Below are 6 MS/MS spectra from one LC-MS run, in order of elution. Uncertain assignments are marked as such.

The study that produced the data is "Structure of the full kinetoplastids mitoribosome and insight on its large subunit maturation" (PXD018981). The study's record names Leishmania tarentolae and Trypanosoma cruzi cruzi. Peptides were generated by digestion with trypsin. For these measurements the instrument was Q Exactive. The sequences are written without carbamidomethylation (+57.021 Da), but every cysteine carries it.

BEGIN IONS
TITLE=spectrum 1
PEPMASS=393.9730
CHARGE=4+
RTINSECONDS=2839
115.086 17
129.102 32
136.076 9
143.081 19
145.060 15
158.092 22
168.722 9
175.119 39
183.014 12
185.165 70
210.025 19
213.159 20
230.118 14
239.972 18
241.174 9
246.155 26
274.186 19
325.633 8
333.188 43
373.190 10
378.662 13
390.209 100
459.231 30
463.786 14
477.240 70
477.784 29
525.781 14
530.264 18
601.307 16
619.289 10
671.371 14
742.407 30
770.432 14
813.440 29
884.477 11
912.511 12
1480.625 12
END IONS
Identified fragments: {"175.119": "y1", "246.155": "y2", "333.188": "y3", "390.209": "y4", "477.240": "y5", "213.159": "b2", "477.784": "b9^2+", "158.092": "y1-NH3", "459.231": "y5-H2O", "230.118": "y5-H2O^2+", "530.264": "y6-H2O", "601.307": "y7-H2O", "185.165": "a2", "115.086": "int(AA-CO)", "143.081": "int(AA)", "145.060": "int(SG)"}
ID: IVKKDVEAAAASGSAR
Conf.: 90%
Also possible: none
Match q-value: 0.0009
Order not fixed by the main ion series: I1-V2, K3-A9

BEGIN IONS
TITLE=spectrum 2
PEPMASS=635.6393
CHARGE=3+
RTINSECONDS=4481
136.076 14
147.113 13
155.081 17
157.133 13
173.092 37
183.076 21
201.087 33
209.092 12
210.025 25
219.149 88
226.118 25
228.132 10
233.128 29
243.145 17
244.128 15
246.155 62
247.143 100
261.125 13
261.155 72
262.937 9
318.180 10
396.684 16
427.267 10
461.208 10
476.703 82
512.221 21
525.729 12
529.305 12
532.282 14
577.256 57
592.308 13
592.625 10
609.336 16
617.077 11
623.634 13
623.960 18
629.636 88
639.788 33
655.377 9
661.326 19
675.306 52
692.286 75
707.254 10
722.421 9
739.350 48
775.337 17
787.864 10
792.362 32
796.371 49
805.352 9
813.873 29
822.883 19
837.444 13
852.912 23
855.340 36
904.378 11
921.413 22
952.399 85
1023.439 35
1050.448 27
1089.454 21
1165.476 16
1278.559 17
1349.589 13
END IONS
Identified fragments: {"147.113": "y1", "261.155": "y2", "532.282": "y4", "661.326": "y5", "792.362": "y6", "396.684": "y6^2+", "921.413": "y7", "461.208": "y7^2+", "1050.448": "y8", "525.729": "y8^2+", "1165.476": "y9", "1278.559": "y10", "639.788": "y10^2+", "1349.589": "y11", "675.306": "y11^2+", "739.350": "y12^2+", "796.371": "y13^2+", "852.912": "y14^2+", "592.625": "y15^3+", "201.087": "b2", "822.883": "b14^2+", "243.145": "y2-H2O", "244.128": "y2-NH3", "775.337": "y6-NH3", "904.378": "y7-NH3", "787.864": "y13-NH3^2+", "183.076": "b2-H2O", "609.336": "b6-H2O", "722.421": "b7-H2O", "837.444": "b8-H2O", "813.873": "b14-H2O^2+", "173.092": "a2", "629.636": "parent-H2O^3+", "228.132": "int(LN)", "427.267": "int(ALNK)"}
ID: EALNKALDEEMERDNK
Conf.: 99%
Also possible: none
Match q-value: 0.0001
Order not fixed by the main ion series: R13-D14

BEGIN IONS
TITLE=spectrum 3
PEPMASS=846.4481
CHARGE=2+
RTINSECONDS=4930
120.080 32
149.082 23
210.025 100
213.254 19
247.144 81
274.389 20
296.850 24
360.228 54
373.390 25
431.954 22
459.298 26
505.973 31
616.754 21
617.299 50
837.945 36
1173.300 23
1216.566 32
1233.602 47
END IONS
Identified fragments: {"1233.602": "y11", "617.299": "y11^2+", "247.144": "b2", "360.228": "b3", "459.298": "b4", "1216.566": "y11-NH3", "120.080": "F immonium"}
ID: FVIVPSTVETRGCAR
Conf.: 60%
Also possible: none

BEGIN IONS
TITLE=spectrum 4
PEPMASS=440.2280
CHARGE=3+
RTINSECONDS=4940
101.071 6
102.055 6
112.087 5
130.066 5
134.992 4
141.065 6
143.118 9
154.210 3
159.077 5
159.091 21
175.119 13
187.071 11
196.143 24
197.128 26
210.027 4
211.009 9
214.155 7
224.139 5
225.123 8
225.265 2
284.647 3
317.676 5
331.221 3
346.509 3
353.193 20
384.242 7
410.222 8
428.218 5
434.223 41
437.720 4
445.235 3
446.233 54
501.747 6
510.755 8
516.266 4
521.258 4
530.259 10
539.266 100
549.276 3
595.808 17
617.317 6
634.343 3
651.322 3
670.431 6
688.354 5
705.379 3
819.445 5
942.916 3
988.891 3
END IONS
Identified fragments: {"175.119": "y1", "331.221": "y2", "634.343": "y5", "317.676": "y5^2+", "705.379": "y6", "353.193": "y6^2+", "446.233": "y7^2+", "510.755": "y8^2+", "539.266": "y9^2+", "595.808": "y10^2+", "428.218": "b4", "445.235": "y3-NH3", "516.266": "y4-NH3", "617.317": "y5-NH3", "688.354": "y6-NH3", "437.720": "y7-NH3^2+", "501.747": "y8-H2O^2+", "530.259": "y9-H2O^2+", "224.139": "b2-H2O", "225.123": "b2-NH3", "101.071": "a1", "214.155": "a2", "434.223": "parent-H2O^3+", "159.077": "int(GE-CO)", "187.071": "int(GE)", "102.055": "E immonium", "112.087": "R-NH3 immonium", "159.091": "W immonium"}
ID: QLGEWATAMRR
Conf.: 99%
Also possible: none
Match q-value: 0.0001
Order not fixed by the main ion series: T7-M9

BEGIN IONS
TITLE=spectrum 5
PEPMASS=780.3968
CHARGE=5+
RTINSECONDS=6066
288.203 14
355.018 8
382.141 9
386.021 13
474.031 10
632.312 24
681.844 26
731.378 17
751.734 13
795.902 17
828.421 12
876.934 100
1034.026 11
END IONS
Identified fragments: {"288.203": "y2", "876.934": "y17^2+", "632.312": "b11^2+", "681.844": "b12^2+", "731.378": "b13^2+", "795.902": "b14^2+"}
ID: RYAAEHHVADIVVENQSLLPSTQVHHSTSTSGSALR
Conf.: 60%
Also possible: none

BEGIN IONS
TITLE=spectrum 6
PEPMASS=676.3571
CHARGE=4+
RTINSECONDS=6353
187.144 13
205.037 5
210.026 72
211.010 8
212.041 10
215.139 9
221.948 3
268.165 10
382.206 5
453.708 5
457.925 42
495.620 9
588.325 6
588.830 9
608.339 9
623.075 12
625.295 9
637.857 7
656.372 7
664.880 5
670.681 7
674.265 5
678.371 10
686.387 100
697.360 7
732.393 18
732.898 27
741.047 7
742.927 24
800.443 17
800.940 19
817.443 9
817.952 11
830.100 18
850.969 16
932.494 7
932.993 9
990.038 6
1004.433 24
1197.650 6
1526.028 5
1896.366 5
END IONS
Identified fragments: {"588.325": "y10^2+", "637.857": "y11^2+", "686.387": "y12^2+", "457.925": "y12^3+", "742.927": "y13^2+", "495.620": "y13^3+", "800.443": "y14^2+", "850.969": "y15^2+", "932.494": "y16^2+", "741.047": "y19^3+", "830.100": "y22^3+", "215.139": "b2", "187.144": "a2", "268.165": "int(PAV)", "382.206": "int(PAVN)", "625.295": "int(PAVNEN)", "800.940": "y14^2+ 13C", "932.993": "y16^2+ 13C"}
ID: LTPAVNENYTDIPVSNMRATIARR
Conf.: 90%
Also possible: none
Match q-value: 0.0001
Order not fixed by the main ion series: L1-T2, P3-V5, N6-N8, S15-R24